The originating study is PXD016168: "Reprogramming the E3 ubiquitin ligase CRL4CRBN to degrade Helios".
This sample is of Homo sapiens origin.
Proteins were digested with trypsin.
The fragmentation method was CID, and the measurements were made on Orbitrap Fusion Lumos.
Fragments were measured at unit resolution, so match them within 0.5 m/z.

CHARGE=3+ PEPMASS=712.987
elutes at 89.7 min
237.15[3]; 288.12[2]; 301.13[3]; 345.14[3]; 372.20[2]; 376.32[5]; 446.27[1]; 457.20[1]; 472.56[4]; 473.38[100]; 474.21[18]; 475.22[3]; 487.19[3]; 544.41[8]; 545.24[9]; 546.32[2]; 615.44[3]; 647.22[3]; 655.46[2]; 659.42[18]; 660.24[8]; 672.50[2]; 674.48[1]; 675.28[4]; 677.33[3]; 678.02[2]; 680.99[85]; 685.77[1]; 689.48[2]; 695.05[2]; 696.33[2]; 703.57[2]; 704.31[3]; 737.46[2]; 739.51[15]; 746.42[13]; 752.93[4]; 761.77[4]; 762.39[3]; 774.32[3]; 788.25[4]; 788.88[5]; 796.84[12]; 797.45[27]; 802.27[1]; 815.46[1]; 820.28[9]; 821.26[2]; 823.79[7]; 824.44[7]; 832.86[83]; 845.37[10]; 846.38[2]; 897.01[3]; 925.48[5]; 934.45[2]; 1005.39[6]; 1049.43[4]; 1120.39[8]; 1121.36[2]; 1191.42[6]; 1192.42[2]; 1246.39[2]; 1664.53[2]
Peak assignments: 237.15 = y2++, 288.12 = b2, 345.14 = b3, 376.32 = y1, 473.38 = y2, 544.41 = y3, 545.24 = b5, 546.32 = b5 M+1, 615.44 = y4, 659.42 = y10++, 739.51 = y11++, 752.93 = b13-H2O++, 761.77 = b13++, 762.39 = y5, 796.84 = y12++, 820.28 = b7, 821.26 = b7 M+1, 832.86 = b15++ or y13++, 897.01 = y14++, 925.48 = y15++
Ranking:
* (+42.01)-MNGEADC(+57.02)PTDLEM(+15.99)AAPK(+229.16), near certain
Formula: C84[13C]4H142N21[15N]O33S3
Monoisotopic mass: 2135.9376 Da
Intensity explained: 52%
Bond coverage: 10 of 16
Source protein: Nucleolar transcription factor 1 (UBTF, P17480)
Protein's organism: Homo sapiens
Neutral mass: 2135.939 Da
Order taken from the database: M1-N2, E4-A5, P8-E12